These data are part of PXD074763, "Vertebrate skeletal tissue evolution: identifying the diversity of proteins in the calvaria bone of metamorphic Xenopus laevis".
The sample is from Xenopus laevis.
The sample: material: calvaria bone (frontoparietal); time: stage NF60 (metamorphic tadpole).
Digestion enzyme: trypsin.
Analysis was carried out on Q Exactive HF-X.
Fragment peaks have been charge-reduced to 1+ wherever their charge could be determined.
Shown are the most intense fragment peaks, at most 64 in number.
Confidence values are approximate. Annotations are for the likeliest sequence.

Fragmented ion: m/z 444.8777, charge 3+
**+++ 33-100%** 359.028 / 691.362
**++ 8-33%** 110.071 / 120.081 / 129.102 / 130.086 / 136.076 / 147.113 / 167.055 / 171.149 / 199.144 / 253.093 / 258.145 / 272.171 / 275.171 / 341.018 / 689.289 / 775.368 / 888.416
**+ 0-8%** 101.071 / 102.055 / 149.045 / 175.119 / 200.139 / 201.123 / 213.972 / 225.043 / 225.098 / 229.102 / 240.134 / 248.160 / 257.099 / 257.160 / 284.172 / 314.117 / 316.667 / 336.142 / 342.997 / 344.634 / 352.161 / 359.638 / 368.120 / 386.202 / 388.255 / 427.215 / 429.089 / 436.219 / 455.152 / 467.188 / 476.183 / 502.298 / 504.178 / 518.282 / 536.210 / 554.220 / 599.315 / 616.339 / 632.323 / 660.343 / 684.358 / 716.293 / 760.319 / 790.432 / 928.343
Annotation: 147.113 -> y1, 275.171 -> y2, 388.255 -> y3, 502.298 -> y4, 616.339 -> y5, 352.161 -> b3, 467.188 -> b4, 554.220 -> b5, 129.102 -> y1-H2O, 130.086 -> y1-NH3, 257.160 -> y2-H2O, 258.145 -> y2-NH3, 599.315 -> y5-NH3, 536.210 -> b5-H2O, 928.343 -> b8-NH3, 368.120 -> int. DHD, 455.152 -> int. DHDS, 101.071 -> imm(Q), 110.071 -> imm(H), 136.076 -> imm(Y)
Interpretation: VDHDSYNNIQK
Confidence: 0.99
Modified residues: none
Formula: C56H85N17O21
Monoisotopic mass: 1331.6106 Da
Mass error: +0.5 ppm
Intensity explained: 29%
Backbone bonds with an ion: 8 of 10
Observed mass: 1331.611 Da